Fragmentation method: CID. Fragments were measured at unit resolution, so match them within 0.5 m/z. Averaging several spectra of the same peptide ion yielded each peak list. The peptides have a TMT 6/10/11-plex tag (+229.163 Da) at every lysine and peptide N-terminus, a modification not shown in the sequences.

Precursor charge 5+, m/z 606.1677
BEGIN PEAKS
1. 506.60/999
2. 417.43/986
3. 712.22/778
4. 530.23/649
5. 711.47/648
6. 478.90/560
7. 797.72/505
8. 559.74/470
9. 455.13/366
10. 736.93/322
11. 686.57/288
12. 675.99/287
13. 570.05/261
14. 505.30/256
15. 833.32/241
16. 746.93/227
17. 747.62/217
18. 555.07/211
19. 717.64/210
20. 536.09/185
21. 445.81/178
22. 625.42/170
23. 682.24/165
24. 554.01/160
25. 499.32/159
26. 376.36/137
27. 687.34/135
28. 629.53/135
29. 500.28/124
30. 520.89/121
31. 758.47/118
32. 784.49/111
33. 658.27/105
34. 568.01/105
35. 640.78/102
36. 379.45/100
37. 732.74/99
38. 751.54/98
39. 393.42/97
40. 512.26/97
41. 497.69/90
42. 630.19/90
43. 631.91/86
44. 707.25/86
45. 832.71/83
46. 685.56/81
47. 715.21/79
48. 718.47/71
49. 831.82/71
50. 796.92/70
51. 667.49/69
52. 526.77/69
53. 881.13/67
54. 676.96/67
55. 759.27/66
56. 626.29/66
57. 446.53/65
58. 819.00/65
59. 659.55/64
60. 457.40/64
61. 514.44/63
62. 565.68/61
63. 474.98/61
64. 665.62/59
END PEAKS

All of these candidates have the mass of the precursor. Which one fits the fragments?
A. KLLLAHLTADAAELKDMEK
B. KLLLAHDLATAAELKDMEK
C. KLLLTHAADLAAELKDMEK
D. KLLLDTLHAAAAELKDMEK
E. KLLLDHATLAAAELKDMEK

Candidate B, KLLLAHDLATAAELKDMEK. Ion matches (b and y): 18 for A, 25 for B, 16 for C, 16 for D and 19 for E.

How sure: very strong
Ion assignments: 376.36 -> y1, 478.90 -> b9 3+, 499.32 -> b5 2+, 505.30 -> y2, 559.74 -> b12 3+, 568.01 -> b6 2+, 625.42 -> b7 2+, 711.47 -> y8 2+, 717.64 -> b9 2+, 746.93 -> y9 2+, 751.54 -> y4, 797.72 -> y10 2+, 833.32 -> y11 2+